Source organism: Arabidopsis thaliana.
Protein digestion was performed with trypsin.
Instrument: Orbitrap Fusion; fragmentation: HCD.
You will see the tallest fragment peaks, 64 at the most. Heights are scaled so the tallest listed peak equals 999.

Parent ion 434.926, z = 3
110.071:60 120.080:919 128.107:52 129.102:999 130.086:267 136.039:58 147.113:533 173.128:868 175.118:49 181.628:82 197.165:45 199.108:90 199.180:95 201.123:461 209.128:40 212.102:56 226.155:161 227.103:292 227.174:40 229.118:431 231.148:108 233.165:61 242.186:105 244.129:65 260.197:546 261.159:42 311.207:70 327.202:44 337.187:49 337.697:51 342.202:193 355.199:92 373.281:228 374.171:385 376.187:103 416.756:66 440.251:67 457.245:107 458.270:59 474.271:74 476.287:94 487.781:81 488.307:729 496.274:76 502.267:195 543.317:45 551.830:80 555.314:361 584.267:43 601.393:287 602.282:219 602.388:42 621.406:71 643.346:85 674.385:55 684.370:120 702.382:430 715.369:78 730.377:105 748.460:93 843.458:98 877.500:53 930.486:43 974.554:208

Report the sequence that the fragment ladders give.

The precursor, m/z 434.926 with charge state 3+, has neutral mass 1301.756 Da.

Series: y; read from: C-terminus; start: water plus a proton (19.018):
y1 147.113: +128.095 = K
y2 260.197: +113.084 = L/I
y3 373.281: +113.084 = L/I
y4 488.307: +115.026 = D
y5 601.393: +113.086 = L/I
y6 748.460: +147.067 = F
y7 877.500: +129.040 = E
y8 974.554: +97.054 = P
From the final y ion to the full peptide (MH+): 328.21 = a stretch of undetermined residues

Take a proton (1.007) as the start and read the b series from the N-terminus:
b2 201.123: +200.116 = a gap that may be L/I + S, or T + V (this step gives no order)
b 555.314: +354.191 = a stretch of undetermined residues
b 702.382: +147.068 = F
b 930.486: +228.104 = a gap that may be D + L/I, or E + V, or M + P, or N + N (this step gives no order)
MH+ less water exceeds the last b ion by 354.27, corresponding to a stretch of undetermined residues

Joining the ladders at b 201.123 and y 974.554: 128.09 = K

These steps get as far as [gap 200.116]KPEFLDLLK, leaving the gaps open. Each L may be isoleucine.

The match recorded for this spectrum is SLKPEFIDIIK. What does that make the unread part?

The gap of 200.116 is SL, calculated 200.116.
Total: 1301.759 Da calculated, 1301.756 Da from the precursor.

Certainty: very strong, 99%
Labelled peaks:
y1-H2O: 129.102
Imm-F: 120.080
a2: 173.128
y4: 488.307
y2: 260.197
y1: 147.113
b2: 201.123
ID internal: 229.118
b6: 702.382
PEF internal: 374.171
b5: 555.314
PE internal: 227.103
y5: 601.393
y1-NH3: 130.086
y3: 373.281
PEFID internal: 602.282
y8: 974.554
KPEF internal: 502.267
IDI internal: 342.202
KP internal: 226.155
b6-H2O: 684.370
y2-H2O: 242.186
FID internal: 376.187
II-CO internal: 199.180
y6: 748.460
KPE internal: 355.199
PE-CO internal: 199.108
y8 2+: 487.781
y9 2+: 551.830
PEFIDI internal: 715.369
b3-H2O: 311.207
FI-CO internal: 233.165
a6: 674.385
y7: 877.500
KPE-H2O internal: 337.187
y9-NH3 2+: 543.317
b8: 930.486
FI internal: 261.159
II internal: 227.174